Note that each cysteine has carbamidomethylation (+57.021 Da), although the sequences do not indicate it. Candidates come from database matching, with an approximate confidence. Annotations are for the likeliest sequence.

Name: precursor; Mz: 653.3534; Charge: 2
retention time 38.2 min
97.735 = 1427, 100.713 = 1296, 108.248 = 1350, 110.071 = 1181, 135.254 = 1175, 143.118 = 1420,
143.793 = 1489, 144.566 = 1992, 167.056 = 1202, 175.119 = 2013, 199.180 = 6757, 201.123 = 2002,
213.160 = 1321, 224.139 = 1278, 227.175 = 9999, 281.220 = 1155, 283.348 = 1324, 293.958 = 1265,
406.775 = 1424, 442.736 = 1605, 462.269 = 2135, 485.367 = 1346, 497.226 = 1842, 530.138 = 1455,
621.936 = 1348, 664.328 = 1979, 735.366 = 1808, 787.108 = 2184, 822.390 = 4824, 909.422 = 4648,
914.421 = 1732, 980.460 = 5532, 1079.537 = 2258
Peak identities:
m/z 175.119: y1
m/z 462.269: y4
m/z 664.328: y6
m/z 735.366: y7
m/z 822.390: y8
m/z 909.422: y9
m/z 980.460: y10
m/z 1079.537: y11
m/z 227.175: b2
m/z 199.180: a2
m/z 201.123: int TV
m/z 213.160: int LV
Sequence: ILVASSASDSTVR
Assignment confidence: 0.99
Modifications: none
Precursor mass error: -1.0 ppm
Bonds covered: 8 of 12
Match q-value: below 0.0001
Protein's organism: Dicentrarchus labrax

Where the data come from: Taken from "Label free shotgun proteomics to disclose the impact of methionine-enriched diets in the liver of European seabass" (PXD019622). The sample analysed here came from Dicentrarchus labrax. Sample conditions: material: liver; time: 85 days of feeding. The proteins underwent trypsin digestion. Instrument = Q Exactive.